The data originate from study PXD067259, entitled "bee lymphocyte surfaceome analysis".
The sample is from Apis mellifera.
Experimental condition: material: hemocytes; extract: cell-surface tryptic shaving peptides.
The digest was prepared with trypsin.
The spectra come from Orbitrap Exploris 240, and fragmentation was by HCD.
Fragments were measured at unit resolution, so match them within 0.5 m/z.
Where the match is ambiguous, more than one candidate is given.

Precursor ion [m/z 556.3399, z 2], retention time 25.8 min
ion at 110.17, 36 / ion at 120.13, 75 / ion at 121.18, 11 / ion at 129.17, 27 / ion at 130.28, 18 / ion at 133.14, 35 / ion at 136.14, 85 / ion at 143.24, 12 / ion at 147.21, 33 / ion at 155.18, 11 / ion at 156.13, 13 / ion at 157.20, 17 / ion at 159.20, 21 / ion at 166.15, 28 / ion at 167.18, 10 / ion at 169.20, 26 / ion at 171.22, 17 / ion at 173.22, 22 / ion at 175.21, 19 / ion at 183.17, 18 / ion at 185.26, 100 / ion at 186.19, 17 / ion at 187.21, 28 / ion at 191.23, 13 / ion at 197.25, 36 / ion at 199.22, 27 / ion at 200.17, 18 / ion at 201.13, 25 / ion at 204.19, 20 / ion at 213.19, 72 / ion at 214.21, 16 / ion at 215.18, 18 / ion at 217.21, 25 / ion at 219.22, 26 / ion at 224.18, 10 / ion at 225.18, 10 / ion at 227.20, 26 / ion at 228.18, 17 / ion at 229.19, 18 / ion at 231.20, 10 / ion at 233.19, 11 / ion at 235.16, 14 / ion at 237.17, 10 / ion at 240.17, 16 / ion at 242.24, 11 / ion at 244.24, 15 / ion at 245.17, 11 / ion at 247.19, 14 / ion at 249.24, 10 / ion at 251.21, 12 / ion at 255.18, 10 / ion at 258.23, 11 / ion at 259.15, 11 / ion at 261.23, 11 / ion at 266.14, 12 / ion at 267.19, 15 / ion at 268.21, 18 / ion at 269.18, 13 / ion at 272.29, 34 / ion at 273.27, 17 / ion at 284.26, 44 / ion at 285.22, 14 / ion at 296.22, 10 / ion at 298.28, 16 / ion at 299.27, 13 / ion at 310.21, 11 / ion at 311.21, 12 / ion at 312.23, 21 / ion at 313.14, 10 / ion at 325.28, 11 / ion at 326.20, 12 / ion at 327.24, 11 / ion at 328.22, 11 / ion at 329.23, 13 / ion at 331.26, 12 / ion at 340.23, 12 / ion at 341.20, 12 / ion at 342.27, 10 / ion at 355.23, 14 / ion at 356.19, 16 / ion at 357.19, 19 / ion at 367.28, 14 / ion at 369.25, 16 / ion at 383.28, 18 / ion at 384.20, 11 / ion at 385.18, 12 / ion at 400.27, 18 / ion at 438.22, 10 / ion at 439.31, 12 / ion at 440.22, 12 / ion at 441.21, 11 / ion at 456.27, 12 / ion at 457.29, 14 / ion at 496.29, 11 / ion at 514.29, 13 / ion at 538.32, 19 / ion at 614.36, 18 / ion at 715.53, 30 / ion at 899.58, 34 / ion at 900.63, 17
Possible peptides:
- LVAFRQIHK - 0.55
Observed mass: 1110.665 Da
Fragment matches:
y1 147.21
y7 899.58
b2 213.19
b6 715.53
y1-H2O 129.17
a2 185.26
y2-NH3 or b3-NH3 267.19
y2 or b3 284.26
immonium H 110.17
immonium F 120.13
y7 isotope 900.63